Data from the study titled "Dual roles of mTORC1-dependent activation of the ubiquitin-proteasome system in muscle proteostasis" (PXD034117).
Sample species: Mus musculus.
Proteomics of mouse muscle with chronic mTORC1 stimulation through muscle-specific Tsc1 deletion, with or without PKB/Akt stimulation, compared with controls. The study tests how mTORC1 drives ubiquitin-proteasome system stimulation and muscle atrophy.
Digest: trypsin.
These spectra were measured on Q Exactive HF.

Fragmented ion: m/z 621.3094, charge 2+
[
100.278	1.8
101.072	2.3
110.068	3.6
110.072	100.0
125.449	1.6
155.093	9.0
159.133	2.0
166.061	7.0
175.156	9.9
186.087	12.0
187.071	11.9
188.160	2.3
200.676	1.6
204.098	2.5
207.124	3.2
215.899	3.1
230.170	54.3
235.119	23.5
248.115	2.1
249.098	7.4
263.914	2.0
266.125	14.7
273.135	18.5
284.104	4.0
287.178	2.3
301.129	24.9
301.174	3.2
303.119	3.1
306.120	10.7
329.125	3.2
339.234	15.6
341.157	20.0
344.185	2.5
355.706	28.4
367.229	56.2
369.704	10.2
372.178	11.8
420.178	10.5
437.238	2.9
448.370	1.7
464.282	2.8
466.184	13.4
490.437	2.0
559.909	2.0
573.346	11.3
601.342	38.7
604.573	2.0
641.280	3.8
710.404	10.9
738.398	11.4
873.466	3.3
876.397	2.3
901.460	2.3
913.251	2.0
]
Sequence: (tmt)-HPHHYHQG, probability 99%
Modified residues: a TMT 6/10/11-plex tag on the N-terminus | Theoretical neutral mass: 1240.6053 Da | Mass error: -0.8 ppm | Share of listed intensity explained: 76% | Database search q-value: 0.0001 | Protein: Pre-B-cell leukemia transcription factor-interacting protein 1 (Pbxip1, Q3TVI8) | Neutral mass: 1240.604 Da | Order not fixed by the main ion series: Q7-G8
Fragment ions: [(204.098, "y2"), (341.157, "y3"), (641.280, "y5"), (367.229, "b1"), (464.282, "b2"), (601.342, "b3"), (738.398, "b4"), (369.704, "b4++"), (901.460, "b5"), (186.087, "y2-H2O"), (187.071, "y2-NH3"), (339.234, "a1"), (573.346, "a3"), (710.404, "a4"), (873.466, "a5"), (207.124, "internal PH-CO"), (235.119, "internal PH"), (266.125, "internal HQ"), (273.135, "internal HY-CO"), (301.129, "internal HY"), (372.178, "internal PHH"), (101.072, "Imm-Q"), (110.072, "Imm-H"), (230.170, "cleaved tag")]